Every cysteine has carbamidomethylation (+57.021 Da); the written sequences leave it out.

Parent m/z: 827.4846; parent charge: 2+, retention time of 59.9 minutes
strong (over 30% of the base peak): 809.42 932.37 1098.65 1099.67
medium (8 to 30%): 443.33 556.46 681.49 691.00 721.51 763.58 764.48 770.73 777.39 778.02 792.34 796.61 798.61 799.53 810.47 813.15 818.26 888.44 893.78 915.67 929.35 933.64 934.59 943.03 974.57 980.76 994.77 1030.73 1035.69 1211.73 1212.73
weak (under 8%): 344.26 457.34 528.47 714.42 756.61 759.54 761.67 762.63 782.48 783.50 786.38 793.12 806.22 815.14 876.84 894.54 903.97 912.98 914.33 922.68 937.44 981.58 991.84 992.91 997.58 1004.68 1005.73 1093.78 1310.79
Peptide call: LVMVLPLEVVVADTR
Assignment confidence: very strong, 99%
Close rivals: none found
Elemental formula: C75H132N18O21S
Theoretical neutral mass: 1652.9535 Da
Mass error: +0.7 ppm
Bond coverage: 8 of 14
Species: Chlamydomonas reinhardtii
Residues the ladder does not order: L1-V2, P6-L7, V11-R15
Ions assigned: 344.26 [b3]; 443.33 [b4]; 528.47 [a5]; 556.46 [b5]; 721.51 [y13++]; 759.54 [y7]; 888.44 [y8]; 994.77 [b9]; 1093.78 [b10]; 1098.65 [y10]; 1099.67 [y10 iso1]; 1211.73 [y11]; 1212.73 [y11 iso1]; 1310.79 [y12]

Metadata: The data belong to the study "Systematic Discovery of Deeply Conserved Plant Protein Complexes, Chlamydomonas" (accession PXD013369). organism=Chlamydomonas reinhardtii. Recorded for this sample: run type: fraction series; material: whole cells; fraction: 50. The digestion used trypsin. Fragment ions were generated by CID. Fragment tolerance: 0.5 m/z.